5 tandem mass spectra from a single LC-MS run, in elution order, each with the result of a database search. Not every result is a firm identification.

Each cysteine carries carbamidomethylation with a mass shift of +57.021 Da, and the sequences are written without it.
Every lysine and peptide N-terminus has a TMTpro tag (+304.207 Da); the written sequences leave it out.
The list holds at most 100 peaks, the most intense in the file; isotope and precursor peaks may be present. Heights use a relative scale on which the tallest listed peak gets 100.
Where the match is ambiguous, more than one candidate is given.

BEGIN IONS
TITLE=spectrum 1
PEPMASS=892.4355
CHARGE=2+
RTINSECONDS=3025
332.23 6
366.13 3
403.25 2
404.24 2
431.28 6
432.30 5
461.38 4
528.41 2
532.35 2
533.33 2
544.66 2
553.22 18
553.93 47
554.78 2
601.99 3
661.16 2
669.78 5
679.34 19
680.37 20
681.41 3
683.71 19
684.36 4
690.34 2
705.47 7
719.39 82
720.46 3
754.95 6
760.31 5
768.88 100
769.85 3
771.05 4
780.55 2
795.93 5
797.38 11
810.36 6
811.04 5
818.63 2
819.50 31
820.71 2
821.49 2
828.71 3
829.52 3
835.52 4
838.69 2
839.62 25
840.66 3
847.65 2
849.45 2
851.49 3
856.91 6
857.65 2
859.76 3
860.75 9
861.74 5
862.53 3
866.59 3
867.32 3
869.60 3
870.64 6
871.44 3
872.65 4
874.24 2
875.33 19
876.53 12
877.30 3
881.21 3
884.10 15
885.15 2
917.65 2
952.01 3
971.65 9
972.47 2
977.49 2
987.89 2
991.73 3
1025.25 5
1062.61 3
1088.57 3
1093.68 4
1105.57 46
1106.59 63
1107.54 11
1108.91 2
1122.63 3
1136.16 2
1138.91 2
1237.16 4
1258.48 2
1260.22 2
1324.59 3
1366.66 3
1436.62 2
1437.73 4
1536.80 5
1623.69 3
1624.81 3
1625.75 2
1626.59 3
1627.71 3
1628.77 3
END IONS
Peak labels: none
Candidate: unassigned

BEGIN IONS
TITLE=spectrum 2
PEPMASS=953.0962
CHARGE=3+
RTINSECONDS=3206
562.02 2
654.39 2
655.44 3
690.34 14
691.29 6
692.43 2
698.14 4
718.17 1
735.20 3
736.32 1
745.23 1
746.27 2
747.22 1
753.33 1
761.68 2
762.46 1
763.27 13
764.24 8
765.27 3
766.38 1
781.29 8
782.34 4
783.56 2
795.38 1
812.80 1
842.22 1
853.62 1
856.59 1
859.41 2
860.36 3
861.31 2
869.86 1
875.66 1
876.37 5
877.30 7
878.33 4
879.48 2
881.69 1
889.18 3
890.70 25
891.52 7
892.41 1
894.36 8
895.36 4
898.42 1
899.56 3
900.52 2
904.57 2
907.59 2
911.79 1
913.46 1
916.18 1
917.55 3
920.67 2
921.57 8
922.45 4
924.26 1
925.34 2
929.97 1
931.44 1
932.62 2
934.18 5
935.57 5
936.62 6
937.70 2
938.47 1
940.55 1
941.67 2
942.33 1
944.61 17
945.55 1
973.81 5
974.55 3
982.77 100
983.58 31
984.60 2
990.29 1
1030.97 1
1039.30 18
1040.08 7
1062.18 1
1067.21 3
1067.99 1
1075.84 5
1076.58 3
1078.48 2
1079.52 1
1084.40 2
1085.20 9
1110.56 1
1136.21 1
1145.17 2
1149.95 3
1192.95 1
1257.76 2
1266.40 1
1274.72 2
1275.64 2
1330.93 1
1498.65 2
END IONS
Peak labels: none
Candidate: not identified

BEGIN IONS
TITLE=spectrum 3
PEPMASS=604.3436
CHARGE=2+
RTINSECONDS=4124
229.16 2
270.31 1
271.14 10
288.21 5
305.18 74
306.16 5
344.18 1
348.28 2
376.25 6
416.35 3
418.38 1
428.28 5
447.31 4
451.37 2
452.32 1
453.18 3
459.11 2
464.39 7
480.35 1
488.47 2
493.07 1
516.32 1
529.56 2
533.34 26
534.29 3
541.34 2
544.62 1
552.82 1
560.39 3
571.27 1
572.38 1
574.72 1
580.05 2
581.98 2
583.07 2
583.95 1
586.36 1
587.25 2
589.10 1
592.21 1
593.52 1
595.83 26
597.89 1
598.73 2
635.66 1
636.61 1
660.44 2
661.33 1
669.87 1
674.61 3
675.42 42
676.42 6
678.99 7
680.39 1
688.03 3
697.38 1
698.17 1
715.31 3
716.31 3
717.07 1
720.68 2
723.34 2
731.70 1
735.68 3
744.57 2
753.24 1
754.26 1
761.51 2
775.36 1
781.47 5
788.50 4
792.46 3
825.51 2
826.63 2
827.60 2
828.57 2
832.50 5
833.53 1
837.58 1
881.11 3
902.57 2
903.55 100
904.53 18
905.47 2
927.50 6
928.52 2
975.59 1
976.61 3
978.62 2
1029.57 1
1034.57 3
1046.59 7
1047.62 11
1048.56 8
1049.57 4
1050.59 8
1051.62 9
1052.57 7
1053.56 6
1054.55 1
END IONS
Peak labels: none
Candidate: no peptide assigned

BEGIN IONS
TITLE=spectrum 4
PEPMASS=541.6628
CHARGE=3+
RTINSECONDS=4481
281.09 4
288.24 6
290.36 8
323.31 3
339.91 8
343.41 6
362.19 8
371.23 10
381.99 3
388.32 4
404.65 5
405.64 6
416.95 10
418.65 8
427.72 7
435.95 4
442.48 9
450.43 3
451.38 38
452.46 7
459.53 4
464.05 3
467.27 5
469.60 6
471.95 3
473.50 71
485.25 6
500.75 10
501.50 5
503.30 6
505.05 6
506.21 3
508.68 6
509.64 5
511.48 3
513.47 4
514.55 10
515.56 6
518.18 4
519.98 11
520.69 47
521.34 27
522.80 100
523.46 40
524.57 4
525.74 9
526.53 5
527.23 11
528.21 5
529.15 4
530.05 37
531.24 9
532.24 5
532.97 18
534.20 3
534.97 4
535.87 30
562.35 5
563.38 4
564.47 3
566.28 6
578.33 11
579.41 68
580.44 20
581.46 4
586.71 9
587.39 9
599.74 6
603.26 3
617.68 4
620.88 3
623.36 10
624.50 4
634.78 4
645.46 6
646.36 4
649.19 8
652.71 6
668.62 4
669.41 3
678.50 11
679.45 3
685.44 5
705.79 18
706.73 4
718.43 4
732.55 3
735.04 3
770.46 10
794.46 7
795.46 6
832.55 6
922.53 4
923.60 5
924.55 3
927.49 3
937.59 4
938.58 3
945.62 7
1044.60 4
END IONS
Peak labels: y1 +K (451.38), y2 +Q (579.41), y3 +V (678.50), b4 (718.43), b5 +N (832.55), b5^2 (416.95), b6 +L (945.62), b6^2 (473.50), b7 +V (1044.60), b7^2 (522.80), b8^2 +Q (586.71), precursor-18^3 (535.87), y1 13C (452.46), y2 13C (580.44), y3 13C (679.45)
Candidate: LDGQNLVQK
Estimated probability: 0.80
Also possible: none found

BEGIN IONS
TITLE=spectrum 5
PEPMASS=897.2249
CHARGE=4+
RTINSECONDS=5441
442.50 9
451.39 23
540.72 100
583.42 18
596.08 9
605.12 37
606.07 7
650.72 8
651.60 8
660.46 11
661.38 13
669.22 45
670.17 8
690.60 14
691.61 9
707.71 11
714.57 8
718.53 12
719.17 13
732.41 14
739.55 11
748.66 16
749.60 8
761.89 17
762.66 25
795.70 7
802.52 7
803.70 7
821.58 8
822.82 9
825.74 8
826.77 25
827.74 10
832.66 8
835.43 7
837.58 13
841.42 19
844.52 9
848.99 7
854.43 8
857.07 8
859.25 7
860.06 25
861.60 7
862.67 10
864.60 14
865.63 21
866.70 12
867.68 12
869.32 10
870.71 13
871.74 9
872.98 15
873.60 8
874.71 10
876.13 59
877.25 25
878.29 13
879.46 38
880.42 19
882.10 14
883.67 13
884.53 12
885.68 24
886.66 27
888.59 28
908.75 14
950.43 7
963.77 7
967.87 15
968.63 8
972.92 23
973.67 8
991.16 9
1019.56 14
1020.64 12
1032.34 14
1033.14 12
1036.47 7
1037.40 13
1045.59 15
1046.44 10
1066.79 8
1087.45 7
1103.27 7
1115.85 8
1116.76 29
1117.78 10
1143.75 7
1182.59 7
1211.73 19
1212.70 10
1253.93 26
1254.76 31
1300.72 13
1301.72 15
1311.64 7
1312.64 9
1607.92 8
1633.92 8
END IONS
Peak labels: none
Candidate: no peptide assigned

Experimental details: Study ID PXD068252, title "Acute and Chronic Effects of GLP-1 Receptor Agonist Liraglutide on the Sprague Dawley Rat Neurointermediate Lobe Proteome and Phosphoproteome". Organism of origin: Rattus norvegicus. Sample details: material: neurointermediate lobe of pituitary; strain: Sprague Dawley; fraction: 12. Enzyme used for proteolysis: trypsin. The spectra come from Orbitrap Fusion Lumos, and fragmentation was by CID. Fragment masses are of low resolution, good to about 0.5 m/z.